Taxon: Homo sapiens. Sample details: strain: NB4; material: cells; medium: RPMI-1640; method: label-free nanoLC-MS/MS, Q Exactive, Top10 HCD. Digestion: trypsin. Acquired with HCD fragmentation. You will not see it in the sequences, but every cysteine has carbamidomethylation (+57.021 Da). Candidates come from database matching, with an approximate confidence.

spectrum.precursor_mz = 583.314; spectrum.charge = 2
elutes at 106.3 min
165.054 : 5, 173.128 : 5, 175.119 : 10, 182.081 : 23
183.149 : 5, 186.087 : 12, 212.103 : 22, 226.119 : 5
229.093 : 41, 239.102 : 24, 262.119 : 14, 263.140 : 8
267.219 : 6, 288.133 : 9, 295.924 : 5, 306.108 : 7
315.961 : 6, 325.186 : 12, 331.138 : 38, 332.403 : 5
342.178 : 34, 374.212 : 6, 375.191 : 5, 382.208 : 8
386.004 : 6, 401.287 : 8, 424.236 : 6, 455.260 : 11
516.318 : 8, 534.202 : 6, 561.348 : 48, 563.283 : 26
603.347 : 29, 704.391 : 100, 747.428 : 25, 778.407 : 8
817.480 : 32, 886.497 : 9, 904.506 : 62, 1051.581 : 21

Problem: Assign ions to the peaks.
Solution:
y6+ 704.391
y8+ 904.506
b3-H2O+ 331.138
y7+ 817.480
y5+ 603.347
b5+ 563.283
y9+ 1051.581
b2+ 262.119
y1+ 175.119
y8-H2O+ 886.497
y4+ 516.318
y3+ 401.287

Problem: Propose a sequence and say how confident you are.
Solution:
1. (carb)-AFSLTSDLIR (prob. 99%)

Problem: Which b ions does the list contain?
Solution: b2 and b5.